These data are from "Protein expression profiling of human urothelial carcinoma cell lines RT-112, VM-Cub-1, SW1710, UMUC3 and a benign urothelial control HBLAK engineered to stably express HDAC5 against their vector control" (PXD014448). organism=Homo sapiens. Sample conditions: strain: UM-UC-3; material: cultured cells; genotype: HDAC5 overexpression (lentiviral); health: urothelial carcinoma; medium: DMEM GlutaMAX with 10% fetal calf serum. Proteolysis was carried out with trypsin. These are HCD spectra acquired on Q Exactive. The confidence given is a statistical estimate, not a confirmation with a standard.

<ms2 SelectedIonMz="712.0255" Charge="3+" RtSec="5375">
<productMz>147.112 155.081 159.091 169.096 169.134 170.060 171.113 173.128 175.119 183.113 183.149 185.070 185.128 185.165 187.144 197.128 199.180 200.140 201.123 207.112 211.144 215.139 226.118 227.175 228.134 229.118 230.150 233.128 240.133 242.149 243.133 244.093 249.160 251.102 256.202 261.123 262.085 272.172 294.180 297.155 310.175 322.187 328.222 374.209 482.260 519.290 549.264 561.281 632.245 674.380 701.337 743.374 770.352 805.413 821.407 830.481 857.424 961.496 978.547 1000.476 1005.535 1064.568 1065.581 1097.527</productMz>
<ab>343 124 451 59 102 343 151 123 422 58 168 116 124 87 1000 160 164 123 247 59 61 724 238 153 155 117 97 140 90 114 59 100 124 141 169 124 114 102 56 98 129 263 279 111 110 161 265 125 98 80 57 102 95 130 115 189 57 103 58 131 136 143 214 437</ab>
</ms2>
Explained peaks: [(147.112, "y1 +K"), (310.175, "y2 +Y"), (482.260, "y4 +TA"), (1000.476, "y9"), (1097.527, "y10 +P"), (549.264, "y10(2+)"), (215.139, "b2 +TI"), (328.222, "b3 +I"), (197.128, "b2-18"), (187.144, "a2")]
First choice: TIIITC(cam)SFTPGSC(cam)TLTAYK (prob. 90%)
Modified residues: carbamidomethylation on C6 and carbamidomethylation on C13
Mass error: +2.8 ppm
Bonds covered: 7 of 18
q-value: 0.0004
Organism: Homo sapiens
Precursor neutral mass: 2133.055 Da
Stretches of unproven order: T1-I2, I4-T9, G11-L15, T16-A17